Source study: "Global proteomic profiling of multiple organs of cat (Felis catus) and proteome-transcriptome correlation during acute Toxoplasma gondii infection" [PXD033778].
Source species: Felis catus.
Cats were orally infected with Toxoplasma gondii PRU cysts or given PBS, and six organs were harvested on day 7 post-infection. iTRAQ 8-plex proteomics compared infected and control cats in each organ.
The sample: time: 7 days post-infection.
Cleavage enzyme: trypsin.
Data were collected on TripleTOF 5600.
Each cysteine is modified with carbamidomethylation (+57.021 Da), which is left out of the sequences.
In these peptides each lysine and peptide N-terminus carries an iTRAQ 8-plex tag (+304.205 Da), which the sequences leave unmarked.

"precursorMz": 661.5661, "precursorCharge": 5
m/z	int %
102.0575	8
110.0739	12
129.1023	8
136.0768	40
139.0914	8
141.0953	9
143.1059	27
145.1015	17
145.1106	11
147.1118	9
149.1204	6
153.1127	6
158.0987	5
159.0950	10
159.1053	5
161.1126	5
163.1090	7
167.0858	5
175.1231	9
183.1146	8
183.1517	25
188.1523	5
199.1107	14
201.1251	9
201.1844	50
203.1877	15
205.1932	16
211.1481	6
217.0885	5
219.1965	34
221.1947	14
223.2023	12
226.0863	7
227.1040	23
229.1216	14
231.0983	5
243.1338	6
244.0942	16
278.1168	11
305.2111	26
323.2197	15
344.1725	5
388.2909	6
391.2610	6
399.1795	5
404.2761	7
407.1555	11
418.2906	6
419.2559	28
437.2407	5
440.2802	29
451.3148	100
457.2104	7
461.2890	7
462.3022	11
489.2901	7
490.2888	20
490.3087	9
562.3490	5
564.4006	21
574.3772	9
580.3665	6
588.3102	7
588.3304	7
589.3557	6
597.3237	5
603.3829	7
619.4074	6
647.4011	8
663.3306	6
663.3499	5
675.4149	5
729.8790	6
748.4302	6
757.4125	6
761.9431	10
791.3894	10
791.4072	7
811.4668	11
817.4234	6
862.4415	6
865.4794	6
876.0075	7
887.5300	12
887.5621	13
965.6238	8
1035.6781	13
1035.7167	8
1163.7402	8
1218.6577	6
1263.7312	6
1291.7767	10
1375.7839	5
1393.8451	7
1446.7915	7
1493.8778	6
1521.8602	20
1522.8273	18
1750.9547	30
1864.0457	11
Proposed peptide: NALKQETEVELYNEFPEPIK
Confidence: firm
PTMs: only the fixed ones | Monoisotopic mass: 3302.8166 Da | Bond coverage: 13 of 19 | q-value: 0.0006 | Source protein: Ras-related protein Rab-7a (RAB7A, A0ABI7WZ28) | Species: Felis catus | Neutral mass: 3302.794 Da | Order not fixed by the main ion series: E6-T7, Y12-F15, P16-P18
Peak labels: imm Y 136.08, tag ion 305.21, a1 391.26, internal YNE 407.16, b1 419.26, internal PEPI 437.24, y1 451.31, a2 462.30, b2 490.29, y2 564.40, b3 603.38, b8 2+ 761.94, b9 2+ 811.47, b10 2+ 876.01, y5 887.56, b4 1035.68, b5 1163.74, b7 1393.85, b10 1750.95, b11 1864.05